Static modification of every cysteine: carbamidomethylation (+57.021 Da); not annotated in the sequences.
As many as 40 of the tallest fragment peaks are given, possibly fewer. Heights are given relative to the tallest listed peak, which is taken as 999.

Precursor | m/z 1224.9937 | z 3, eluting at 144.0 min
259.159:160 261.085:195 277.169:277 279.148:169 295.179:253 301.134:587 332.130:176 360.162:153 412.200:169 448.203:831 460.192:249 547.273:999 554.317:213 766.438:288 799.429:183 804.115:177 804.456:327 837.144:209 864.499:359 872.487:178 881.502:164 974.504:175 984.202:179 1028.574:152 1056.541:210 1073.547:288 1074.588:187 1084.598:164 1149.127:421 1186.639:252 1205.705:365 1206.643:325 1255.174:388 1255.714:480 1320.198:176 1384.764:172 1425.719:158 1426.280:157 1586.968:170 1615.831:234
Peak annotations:
301.134	b2
448.203	b3
547.273	b4
1073.547	b10
1186.639	b11
1615.831	b15
872.487	b16++
1084.598	b20++
1149.127	b21++
1205.705	b22++
799.429	b15-H2O++
1426.280	b26-NH3++
332.130	AME internal
360.162	MEV internal
460.192	QAME internal
Possible peptides: {"YHFVPGTTAVLTQTVKPLTLELVEETVQAMEVE": "90%"}
Modifications: none | Backbone bonds with an ion: 10 of 32 | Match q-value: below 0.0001 | Protein's organism: Homo sapiens

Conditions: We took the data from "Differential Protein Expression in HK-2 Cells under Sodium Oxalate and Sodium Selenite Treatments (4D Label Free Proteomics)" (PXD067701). The specimen is from Homo sapiens. Conditions of this sample: strain: HK-2; material: cells. The peptides come from proteins digested with trypsin. Instrument: Q Exactive, HCD.